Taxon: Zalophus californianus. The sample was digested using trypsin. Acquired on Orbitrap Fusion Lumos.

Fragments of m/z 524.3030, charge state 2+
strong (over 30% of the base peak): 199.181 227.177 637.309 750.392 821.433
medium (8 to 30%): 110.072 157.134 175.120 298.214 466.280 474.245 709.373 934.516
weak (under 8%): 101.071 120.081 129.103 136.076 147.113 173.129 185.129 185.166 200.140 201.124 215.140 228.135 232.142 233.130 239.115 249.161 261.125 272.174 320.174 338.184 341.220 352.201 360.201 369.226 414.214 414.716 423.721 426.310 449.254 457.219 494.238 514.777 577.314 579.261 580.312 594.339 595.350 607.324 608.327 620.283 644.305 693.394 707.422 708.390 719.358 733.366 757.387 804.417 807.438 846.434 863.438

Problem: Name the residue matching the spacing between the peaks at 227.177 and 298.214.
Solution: The match is alanine (A): gap 71.037, residue mass 71.037.

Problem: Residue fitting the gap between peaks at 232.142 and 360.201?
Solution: Difference 128.059, in line with glutamine (Q) (residue mass 128.059).

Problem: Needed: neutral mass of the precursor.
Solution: Using (m/z − 1.00728) × 2, the mass is 1046.591 Da.

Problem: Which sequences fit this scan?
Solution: LLALYNQGR
ID confidence: confident
Other candidates: none close

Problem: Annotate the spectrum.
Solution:
m/z 175.120: y1
m/z 232.142: y2
m/z 360.201: y3
m/z 474.245: y4
m/z 637.309: y5
m/z 750.392: y6
m/z 821.433: y7
m/z 934.516: y8
m/z 227.177: b2
m/z 298.214: b3
m/z 457.219: y4-17
m/z 620.283: y5-17
m/z 733.366: y6-17
m/z 199.181: a2
m/z 157.134: internal LA-28
m/z 185.129: internal LA
m/z 101.071: immonium Q
m/z 136.076: immonium Y

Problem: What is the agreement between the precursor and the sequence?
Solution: The calculated m/z comes out at 524.3009, for an error of +4.0 ppm.

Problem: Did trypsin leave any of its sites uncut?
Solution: No, none.

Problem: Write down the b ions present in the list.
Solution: b2 and b3.